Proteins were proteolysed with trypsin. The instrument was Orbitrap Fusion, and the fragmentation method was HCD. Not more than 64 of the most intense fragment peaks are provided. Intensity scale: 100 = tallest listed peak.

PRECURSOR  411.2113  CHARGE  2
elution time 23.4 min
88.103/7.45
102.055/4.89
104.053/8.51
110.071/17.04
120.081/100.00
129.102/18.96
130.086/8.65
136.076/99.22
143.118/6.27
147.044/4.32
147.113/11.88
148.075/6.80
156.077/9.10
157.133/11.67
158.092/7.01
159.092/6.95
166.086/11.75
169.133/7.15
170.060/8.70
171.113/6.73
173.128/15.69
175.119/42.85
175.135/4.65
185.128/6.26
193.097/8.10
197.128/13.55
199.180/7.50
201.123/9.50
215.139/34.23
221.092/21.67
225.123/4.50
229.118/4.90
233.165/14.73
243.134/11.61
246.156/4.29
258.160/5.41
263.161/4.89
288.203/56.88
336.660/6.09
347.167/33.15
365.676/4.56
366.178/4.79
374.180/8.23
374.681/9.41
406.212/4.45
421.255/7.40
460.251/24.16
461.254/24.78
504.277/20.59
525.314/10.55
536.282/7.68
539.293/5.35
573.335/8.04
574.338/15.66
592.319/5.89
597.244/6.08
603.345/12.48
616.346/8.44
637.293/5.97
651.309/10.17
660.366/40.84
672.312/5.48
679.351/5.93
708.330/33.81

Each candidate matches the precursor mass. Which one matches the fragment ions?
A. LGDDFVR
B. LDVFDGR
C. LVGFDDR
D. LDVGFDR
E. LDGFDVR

Candidate A: LGDDFVR. Matching the b and y ions to the spectrum gives 6 for A, 4 for B, 2 for C, 3 for D and 4 for E.

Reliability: near certain, 99%
Peak annotations: 120.081 -> imm. F | 143.118 -> a2 | 158.092 -> y1-17 | 171.113 -> b2 | 175.119 -> y1 | 421.255 -> y3 | 536.282 -> y4 | 651.309 -> y5 | 708.330 -> y6